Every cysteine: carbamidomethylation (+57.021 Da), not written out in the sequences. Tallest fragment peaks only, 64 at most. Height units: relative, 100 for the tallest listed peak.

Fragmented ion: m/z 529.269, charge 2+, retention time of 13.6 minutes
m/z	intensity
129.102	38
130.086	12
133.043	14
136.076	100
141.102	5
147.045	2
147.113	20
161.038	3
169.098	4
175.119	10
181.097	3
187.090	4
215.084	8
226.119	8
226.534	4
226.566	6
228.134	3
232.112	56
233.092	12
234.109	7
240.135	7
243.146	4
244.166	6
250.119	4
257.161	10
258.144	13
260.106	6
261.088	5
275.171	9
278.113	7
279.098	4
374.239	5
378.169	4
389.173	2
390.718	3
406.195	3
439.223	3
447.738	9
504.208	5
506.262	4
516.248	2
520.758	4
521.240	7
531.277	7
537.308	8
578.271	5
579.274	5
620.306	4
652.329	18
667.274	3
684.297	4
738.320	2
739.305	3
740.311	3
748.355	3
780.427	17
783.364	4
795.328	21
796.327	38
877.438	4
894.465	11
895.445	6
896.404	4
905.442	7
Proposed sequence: YNKDYVQK - 99%
Modified residues: none
Elemental formula: C48H72N12O15
Calculated mass: 1056.5240 Da
Explained intensity: 55%
Bonds covered: 7 of 7
Species: Fervidobacterium changbaicum
Precursor neutral mass: 1056.523 Da
Cleavage: one end was not made by the enzyme
Order not fixed by the main ion series: none
Assigned peaks:
mz,ion
136.08,Y immonium
129.10,y1-H2O
147.11,y1
652.33,y5
780.43,y6
258.14,y2-NH3
130.09,y1-NH3
894.47,y7
257.16,y2-H2O
275.17,y2
447.74,y7++
537.31,y4
521.24,b4
278.11,b2
260.11,b2-H2O
504.21,b4-NH3
261.09,b2-NH3
374.24,y3
506.26,internal KDYV
877.44,y7-NH3
279.10,internal DY
684.30,b5
243.15,internal NK
783.36,b6
520.76,precursor-NH3++
250.12,a2
390.72,y6++
439.22,y7-NH3++
667.27,b5-NH3
228.13,internal VQ

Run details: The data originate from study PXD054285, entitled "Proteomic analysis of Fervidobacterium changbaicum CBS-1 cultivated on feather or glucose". The sample is from Fervidobacterium changbaicum. Sample conditions: strain: CBS-1; genome: CP026721. The peptides come from proteins digested with trypsin. Instrument | Orbitrap Exploris 480.